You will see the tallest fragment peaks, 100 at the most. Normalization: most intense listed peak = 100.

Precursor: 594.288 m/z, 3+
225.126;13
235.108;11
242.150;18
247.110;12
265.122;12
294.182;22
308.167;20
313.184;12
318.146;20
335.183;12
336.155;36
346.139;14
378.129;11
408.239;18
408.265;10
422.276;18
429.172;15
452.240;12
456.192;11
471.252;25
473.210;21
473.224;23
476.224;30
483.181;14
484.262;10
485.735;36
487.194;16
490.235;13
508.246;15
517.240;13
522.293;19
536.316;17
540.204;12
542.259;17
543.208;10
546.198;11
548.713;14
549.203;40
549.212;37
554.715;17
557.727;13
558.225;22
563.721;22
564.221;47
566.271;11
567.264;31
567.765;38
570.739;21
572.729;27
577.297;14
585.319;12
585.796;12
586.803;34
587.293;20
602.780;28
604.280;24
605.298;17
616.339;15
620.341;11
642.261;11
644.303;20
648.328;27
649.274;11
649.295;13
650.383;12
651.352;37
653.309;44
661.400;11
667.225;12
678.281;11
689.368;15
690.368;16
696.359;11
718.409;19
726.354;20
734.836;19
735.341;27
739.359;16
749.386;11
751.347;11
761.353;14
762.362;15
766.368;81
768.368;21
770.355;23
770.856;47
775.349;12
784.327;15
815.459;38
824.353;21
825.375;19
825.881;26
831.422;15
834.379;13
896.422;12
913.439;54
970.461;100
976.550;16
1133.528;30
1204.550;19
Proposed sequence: IQAYTAYGFDDNKFK, 0.50; LQAYTAYGFDDNKFK, 0.50
Observed mass: 1779.842 Da
Fragment annotation under the best match: 294.182 y(2) +FK; 422.276 y(3) +K; 536.316 y(4) +N; 651.352 y(5) +D; 766.368 y(6) +D; 913.439 y(7) +F; 970.461 y(8) +G; 485.735 y(8)²⁺; 1133.528 y(9) +Y; 567.264 y(9)²⁺; 1204.550 y(10) +A; 602.780 y(10)²⁺; 653.309 y(11)²⁺ +T; 734.836 y(12)²⁺ +Y; 770.355 y(13)²⁺ +A; 834.379 y(14)²⁺ +Q; 242.150 b(2) +IQ; 313.184 b(3) +A; 577.297 b(5) +YT; 648.328 b(6) +A; 896.422 y(7)-NH3; 644.303 y(11)-H2O²⁺; 761.353 y(13)-H2O²⁺; 825.375 y(14)-H2O²⁺; 825.881 y(14)-NH3²⁺; 225.126 b(2)-NH3; 735.341 b(13)-H2O²⁺; 620.341 a(6); 336.155 internal-AYT; 378.129 internal-FDD; 567.765 y(9)²⁺ M+1

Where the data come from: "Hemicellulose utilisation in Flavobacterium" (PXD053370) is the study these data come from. Source organism: Flavobacterium sp. F52. Recorded for this sample: strain: DSM2064 (UW101); material: whole cells; medium: minimal A medium with xyloglucan. Protein cleavage by trypsin. Note that the instrument was Orbitrap Fusion.